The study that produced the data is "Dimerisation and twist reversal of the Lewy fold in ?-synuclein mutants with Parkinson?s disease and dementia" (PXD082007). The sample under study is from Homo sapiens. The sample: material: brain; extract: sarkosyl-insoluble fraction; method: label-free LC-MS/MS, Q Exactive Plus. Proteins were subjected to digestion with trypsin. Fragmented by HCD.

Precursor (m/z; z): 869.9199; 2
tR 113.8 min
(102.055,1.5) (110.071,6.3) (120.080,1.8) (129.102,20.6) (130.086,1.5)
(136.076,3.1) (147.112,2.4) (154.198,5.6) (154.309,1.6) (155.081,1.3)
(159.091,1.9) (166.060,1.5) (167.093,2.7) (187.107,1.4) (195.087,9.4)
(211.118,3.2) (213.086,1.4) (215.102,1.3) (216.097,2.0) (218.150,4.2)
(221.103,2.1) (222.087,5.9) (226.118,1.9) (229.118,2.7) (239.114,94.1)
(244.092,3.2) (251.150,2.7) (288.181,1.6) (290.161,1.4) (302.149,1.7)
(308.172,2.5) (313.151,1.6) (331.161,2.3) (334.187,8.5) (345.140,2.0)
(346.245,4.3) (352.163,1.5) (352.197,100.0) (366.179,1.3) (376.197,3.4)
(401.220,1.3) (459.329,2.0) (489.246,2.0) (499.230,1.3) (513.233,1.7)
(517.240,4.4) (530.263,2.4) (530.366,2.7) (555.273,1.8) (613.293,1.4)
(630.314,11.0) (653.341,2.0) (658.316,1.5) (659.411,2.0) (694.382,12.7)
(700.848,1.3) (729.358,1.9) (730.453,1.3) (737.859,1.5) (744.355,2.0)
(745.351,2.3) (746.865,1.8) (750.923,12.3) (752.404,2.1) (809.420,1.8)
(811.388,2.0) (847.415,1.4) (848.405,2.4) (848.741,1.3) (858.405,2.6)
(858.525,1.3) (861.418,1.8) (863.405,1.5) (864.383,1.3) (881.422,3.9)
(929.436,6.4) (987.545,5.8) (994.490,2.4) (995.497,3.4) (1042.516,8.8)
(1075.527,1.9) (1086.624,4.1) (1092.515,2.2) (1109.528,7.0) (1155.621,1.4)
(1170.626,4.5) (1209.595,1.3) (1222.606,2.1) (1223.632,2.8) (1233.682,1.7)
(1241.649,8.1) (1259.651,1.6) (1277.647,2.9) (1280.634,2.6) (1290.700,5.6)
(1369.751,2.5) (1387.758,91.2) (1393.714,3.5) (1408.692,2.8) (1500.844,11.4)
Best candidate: SDKWIDIHNPATNEV
Confidence: 90%
Mods: none; Molecular formula: C76H115N21O26; Calculated mass: 1737.8322 Da; Precursor mass error: -4.0 ppm; Matched intensity: 11%; Bond coverage: 9 of 14; Cleavage: one end was not made by the enzyme
Fragment matches:
744.36	y7
881.42	y8
994.49	y9
1222.61	y11
1408.69	y12
331.16	b3
517.24	b4
745.35	b6
995.50	b8
1109.53	b9
555.27	b9++
1277.65	b11
746.87	b13++
811.39	b14++
229.12	y2-H2O
863.41	y8-H2O
864.38	y8-NH3
313.15	b3-H2O
499.23	b4-H2O
613.29	b5-NH3
489.25	b8-H2O++
1092.52	b9-NH3
737.86	b13-H2O++
861.42	precursor-NH3++
102.06	immonium E
110.07	immonium H
159.09	immonium W